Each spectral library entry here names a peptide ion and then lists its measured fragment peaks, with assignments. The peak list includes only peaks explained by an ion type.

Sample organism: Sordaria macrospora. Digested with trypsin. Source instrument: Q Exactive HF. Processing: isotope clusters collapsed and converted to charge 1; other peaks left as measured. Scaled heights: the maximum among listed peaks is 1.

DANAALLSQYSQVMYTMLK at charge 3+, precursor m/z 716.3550
[157.134:0.05] "int AL-28";
[159.077:0.34] "a2";
[185.130:0.10] "int AL";
[186.088:0.22] "int AN";
[187.072:0.23] "b2";
[198.088:0.08] "int SQ-18";
[199.181:0.09] "int LL-28";
[216.098:0.51] "int SQ";
[227.176:0.06] "int LL";
[233.096:0.08] "int TM";
[256.166:0.08] "int AAL";
[257.125:0.20] "int ANA";
[260.197:0.19] "y2";
[283.104:0.06] "b3-18";
[301.115:0.46] "b3";
[311.173:0.06] "int LSQ-18";
[315.167:0.05] "int SQV";
[329.184:0.08] "int LSQ";
[355.125:0.06] "b4-17";
[361.152:0.06] "int SQY-18";
[370.211:0.08] "int NAAL";
[372.152:0.44] "b4";
[378.149:0.16] "int MYT-18";
[379.159:0.26] "int SQY";
[391.238:0.23] "y3";
[396.160:0.18] "int MYT";
[426.162:0.21] "b5-17";
[443.189:0.42] "b5";
[478.229:0.05] "int YSQV";
[492.291:0.38] "y4";
[539.248:0.25] "b6-17";
[556.275:0.36] "b6";
[652.331:0.18] "b7-17";
[655.350:0.52] "y5";
[669.357:0.16] "b7";
[739.359:0.06] "b8-17";
[756.387:0.06] "b8";
[786.390:1.00] "y6";
[885.458:0.74] "y7";
[995.500:0.09] "y8-18";
[996.491:0.19] "y8-17";
[1013.514:0.30] "y8";
[1083.520:0.07] "y9-17";
[1100.549:0.72] "y9";
[1246.586:0.06] "y10-17";
[1263.608:0.47] "y10";
[1373.657:0.08] "y11-18";
[1478.706:0.08] "y12"
Assignment confidence: almost certain

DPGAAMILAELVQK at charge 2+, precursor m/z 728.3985
[129.103:0.16] "y1-18";
[130.086:0.11] "y1-17";
[147.113:0.17] "y1";
[155.082:0.25] "int PG";
[185.092:0.37] "a2";
[199.181:0.34] "int IL-28";
[213.087:0.47] "b2";
[226.119:0.24] "int PGA";
[227.176:0.65] "int IL";
[228.135:0.14] "int VQ";
[252.099:0.27] "b3-18";
[257.161:0.17] "y2-18";
[258.145:0.26] "y2-17";
[270.109:1.00] "b3";
[275.171:0.26] "y2";
[297.156:0.18] "int PGAA";
[298.213:0.66] "int ILA";
[313.151:0.22] "a4";
[314.173:0.19] "int LAE";
[323.135:0.10] "b4-18";
[341.146:0.72] "b4";
[341.219:0.09] "int LVQ";
[374.240:0.20] "y3";
[384.186:0.11] "a5";
[394.173:0.09] "b5-18";
[412.183:0.78] "b5";
[427.254:0.14] "int ILAE";
[428.199:0.13] "int PGAAM";
[487.324:0.23] "y4";
[543.224:0.45] "b6";
[616.369:0.16] "y5";
[656.306:0.19] "b7";
[687.404:0.36] "y6";
[769.389:0.09] "b8";
[800.492:0.57] "y7";
[913.574:0.38] "y8";
[1044.613:0.39] "y9";
[1115.649:0.49] "y10"
Assignment confidence: almost certain

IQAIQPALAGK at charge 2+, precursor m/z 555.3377
[84.045:0.05] "Imm-Q-17";
[84.082:0.05] "Imm-K-17";
[86.097:1.00] "Imm-L/I";
[101.072:0.09] "Imm-Q";
[129.103:0.11] "y1-18";
[130.087:0.04] "y1-17";
[147.113:0.07] "y1";
[157.134:0.04] "int AI-28";
[169.097:0.04] "int PA";
[172.108:0.03] "int QA-28";
[185.129:0.05] "int AI";
[186.124:0.03] "y2-18";
[200.104:0.06] "int QA";
[204.135:0.08] "y2";
[214.155:0.05] "a2";
[225.124:0.18] "b2-17";
[242.150:0.59] "b2";
[275.172:0.15] "y3";
[282.181:0.07] "int PAL";
[296.158:0.08] "b3-17";
[313.188:0.44] "b3";
[353.220:0.09] "int PALA";
[388.259:0.07] "y4";
[410.242:0.05] "int AIQP";
[459.296:0.03] "y5";
[667.382:0.21] "y7-17";
[684.407:0.07] "y7";
[797.492:0.14] "y8";
[868.528:0.46] "y9";
[979.563:0.05] "y10-17"
Assignment confidence: almost certain

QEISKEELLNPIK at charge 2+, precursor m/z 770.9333
[129.103:0.52] "y1-18";
[130.087:0.22] "y1-17";
[147.113:0.51] "y1";
[183.150:0.31] "int PI-28";
[201.124:0.09] "int IS";
[211.145:0.16] "int PI";
[212.103:0.14] "int NP";
[216.135:0.21] "int SK";
[230.114:0.29] "a2";
[240.098:0.34] "b2-18";
[241.081:0.14] "b2-17";
[258.109:0.70] "b2";
[260.198:0.11] "y2";
[325.188:0.10] "int LNP";
[353.182:0.18] "b3-18";
[354.163:0.15] "b3-17";
[357.250:1.00] "y3";
[371.192:0.22] "b3";
[441.197:0.11] "b4-17";
[454.269:0.14] "y4-17";
[471.292:0.35] "y4";
[542.331:0.08] "y9^2";
[585.842:0.15] "y10^2";
[642.388:0.12] "y11^2";
[697.456:0.14] "y6";
[698.331:0.09] "b6-17";
[826.512:0.22] "y7";
[940.460:0.16] "b8-17";
[955.552:0.58] "y8";
[1052.548:0.26] "b9-18";
[1083.647:0.16] "y9";
[1166.612:0.12] "b10-18";
[1167.594:0.21] "b10-17";
[1170.674:0.71] "y10";
[1184.622:0.08] "b10";
[1263.659:0.24] "b11-18";
[1283.763:0.38] "y11"
Assignment confidence: almost certain

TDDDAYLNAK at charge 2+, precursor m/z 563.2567
[84.081:0.14] "Imm-K-17";
[86.097:1.00] "Imm-L/I";
[129.103:0.18] "y1-18";
[130.087:0.07] "y1-17";
[136.076:0.16] "Imm-Y";
[147.113:0.13] "y1";
[189.087:0.35] "a2";
[199.072:0.06] "b2-18";
[200.140:0.11] "y2-18";
[201.124:0.15] "y2-17";
[217.082:0.40] "b2";
[218.151:0.11] "y2";
[302.099:0.12] "int DDA";
[315.168:0.13] "y3-17";
[332.109:0.08] "b3";
[332.193:0.25] "y3";
[445.277:0.23] "y4";
[608.342:0.21] "y5";
[679.376:0.17] "y6";
[794.406:0.13] "y7";
[909.432:0.26] "y8";
[1024.461:0.08] "y9"
Assignment confidence: almost certain